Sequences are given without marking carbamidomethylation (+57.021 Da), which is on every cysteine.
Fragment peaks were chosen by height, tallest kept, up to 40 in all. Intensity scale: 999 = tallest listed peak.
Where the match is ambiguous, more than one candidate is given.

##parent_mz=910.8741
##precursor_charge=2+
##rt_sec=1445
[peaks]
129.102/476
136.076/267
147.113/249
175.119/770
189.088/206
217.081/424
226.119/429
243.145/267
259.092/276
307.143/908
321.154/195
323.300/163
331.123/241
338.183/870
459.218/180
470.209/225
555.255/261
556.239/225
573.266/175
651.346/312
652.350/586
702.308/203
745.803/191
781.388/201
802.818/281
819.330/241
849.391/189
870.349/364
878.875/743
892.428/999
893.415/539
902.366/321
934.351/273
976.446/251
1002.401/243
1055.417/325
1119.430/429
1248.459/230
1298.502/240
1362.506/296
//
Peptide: SENKNEGQDAM(+15.99)MYCK (toss-up); else SENKNEGQDAMM(+15.99)YCK (toss-up)
Species: Mus musculus
Measured neutral mass: 1819.734 Da
Ions assigned (first sequence): 129.10: y1-H2O, 136.08: immonium Y, 147.11: y1, 189.09: a2, 217.08: b2, 243.15: int. NK, 307.14: y2, 331.12: b3, 459.22: b4, 470.21: y3, 555.26: b5-H2O, 556.24: b5-NH3, 573.27: b5, 702.31: b6, 745.80: y12 2+, 802.82: y13 2+, 819.33: y6, 870.35: b8-NH3, 902.37: precursor-NH3 2+, 934.35: y7, 1002.40: b9, 1119.43: y9, 1248.46: y10, 1362.51: y11

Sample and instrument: Taxon: Mus musculus. Recorded for this sample: material: brain tryptic digest; dose: 100 ng peptide injected. Proteins were digested with trypsin. Measured on Q Exactive (HCD).